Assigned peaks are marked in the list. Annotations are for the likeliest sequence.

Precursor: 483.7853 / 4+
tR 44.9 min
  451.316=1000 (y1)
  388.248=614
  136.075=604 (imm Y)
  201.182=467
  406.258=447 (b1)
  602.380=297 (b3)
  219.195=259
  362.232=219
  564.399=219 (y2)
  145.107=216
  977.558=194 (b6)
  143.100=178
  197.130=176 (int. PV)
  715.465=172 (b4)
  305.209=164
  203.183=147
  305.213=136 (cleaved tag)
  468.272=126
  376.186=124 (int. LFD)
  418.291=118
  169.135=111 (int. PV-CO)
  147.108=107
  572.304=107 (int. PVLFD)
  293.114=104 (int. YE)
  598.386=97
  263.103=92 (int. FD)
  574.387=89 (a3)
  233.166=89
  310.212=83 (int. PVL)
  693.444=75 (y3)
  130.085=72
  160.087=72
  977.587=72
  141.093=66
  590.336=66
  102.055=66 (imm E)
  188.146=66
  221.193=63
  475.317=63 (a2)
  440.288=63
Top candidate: [iTRAQ8plex]-TPVLFDVYEIK[iTRAQ8plex]
Conf.: 99%
PTMs: an iTRAQ 8-plex tag on the N-terminus and an iTRAQ 8-plex tag on K11
Precursor error: -5.6 ppm
Cleavages seen: 7 of 10
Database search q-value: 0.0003
From protein: Annexin A11 (Anxa11, P97384)
Location: 270-280
Taxon: Mus musculus
Measured neutral mass: 1931.112 Da
Order taken from the database: P2-V3, F5-D6, V7-Y8

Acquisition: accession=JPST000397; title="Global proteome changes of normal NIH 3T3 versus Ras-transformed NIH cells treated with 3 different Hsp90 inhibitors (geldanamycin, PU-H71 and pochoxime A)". organism=Mus musculus. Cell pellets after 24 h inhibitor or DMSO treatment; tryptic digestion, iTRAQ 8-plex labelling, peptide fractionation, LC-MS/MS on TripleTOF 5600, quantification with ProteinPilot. Sample conditions: material: cultured fibroblast cells; time: 24 h treatment; medium: DMEM with 10% fetal bovine serum; mixed in run: normal NIH-3T3 and Ras-transformed NIH-3T3 cells treated with vehicle (DMSO), geldanamycin, PU-H71 or pochoxime A. Protein cleavage by trypsin. Acquisition was done on TripleTOF 5600.